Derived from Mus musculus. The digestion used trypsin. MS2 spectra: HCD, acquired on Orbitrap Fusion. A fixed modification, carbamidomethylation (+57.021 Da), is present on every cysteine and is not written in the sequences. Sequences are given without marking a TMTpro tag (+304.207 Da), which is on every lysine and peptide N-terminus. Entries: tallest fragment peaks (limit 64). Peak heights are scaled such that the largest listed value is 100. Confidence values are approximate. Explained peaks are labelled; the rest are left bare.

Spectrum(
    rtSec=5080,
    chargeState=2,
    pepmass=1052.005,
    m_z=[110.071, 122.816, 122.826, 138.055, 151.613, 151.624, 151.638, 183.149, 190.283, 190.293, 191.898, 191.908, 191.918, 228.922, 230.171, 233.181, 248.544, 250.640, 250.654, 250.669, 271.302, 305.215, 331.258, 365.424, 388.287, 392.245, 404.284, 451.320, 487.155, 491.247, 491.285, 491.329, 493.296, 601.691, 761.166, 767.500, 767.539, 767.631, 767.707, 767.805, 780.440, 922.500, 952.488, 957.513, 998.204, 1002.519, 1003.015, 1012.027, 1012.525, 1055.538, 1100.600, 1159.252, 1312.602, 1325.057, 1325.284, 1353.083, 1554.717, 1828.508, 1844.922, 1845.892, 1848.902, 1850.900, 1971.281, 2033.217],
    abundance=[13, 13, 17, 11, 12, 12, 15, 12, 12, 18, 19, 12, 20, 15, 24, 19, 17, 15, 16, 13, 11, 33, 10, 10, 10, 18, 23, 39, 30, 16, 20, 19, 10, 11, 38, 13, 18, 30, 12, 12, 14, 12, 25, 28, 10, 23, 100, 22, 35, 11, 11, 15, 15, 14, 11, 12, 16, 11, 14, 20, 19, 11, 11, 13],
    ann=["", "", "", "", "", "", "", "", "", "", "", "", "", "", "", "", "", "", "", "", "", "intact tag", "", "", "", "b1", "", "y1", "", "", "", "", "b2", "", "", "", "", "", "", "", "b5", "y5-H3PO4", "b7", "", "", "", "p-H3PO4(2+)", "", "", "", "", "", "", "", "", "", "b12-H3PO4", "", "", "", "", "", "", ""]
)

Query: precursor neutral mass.
The value is 2101.995 Da, the product of (m/z − 1.00728) and 2.

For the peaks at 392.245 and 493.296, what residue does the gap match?
The gap equals 101.051 and corresponds to threonine (T), which has a residue mass of 101.048.

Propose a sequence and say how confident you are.
STSISGDMCS[Phospho]LEK
Assignment confidence: 0.99
Could also be: -

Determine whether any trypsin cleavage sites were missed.
Count: 0.

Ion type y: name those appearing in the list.
y1.